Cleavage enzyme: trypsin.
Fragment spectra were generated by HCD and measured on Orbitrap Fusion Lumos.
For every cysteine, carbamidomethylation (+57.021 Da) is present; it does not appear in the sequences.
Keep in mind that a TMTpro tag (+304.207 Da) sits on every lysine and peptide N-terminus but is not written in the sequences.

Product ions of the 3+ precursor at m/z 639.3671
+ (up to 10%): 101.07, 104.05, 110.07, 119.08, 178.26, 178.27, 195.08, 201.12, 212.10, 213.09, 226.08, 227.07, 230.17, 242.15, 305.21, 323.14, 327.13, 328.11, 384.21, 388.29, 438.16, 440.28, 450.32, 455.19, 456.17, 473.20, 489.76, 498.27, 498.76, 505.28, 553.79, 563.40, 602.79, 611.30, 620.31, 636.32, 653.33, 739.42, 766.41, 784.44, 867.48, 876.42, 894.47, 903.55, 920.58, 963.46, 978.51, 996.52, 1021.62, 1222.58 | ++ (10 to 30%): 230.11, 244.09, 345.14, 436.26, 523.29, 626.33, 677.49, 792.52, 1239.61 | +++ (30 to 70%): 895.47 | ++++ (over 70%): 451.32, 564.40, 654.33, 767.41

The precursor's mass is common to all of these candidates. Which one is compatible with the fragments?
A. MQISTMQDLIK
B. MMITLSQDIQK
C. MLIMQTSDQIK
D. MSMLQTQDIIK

Answer: D
Matched b and y ion counts: 8 for A, 2 for B, 3 for C and 13 for D.

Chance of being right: 99%
Matched peaks: immonium Q 101.07, immonium M 104.05, internal QT-H2O 212.10, internal QT 230.11, internal LQ 242.15, internal QD 244.09, whole tag 305.21, internal TQD-H2O 327.13, internal TQD 345.14, b1 436.26, y1 451.32, internal QTQD 473.20, b2-H2O 505.28, b2 523.29, y2 564.40, a3 626.33, b3-H2O 636.32, b3 654.33, y3 677.49, a4 739.42, b4 767.41, y4 792.52, a5 867.48, b5 895.47, y5-NH3 903.55, y5 920.58, b6-H2O 978.51, b6 996.52, y6 1021.62, b8-NH3 1222.58, b8 1239.61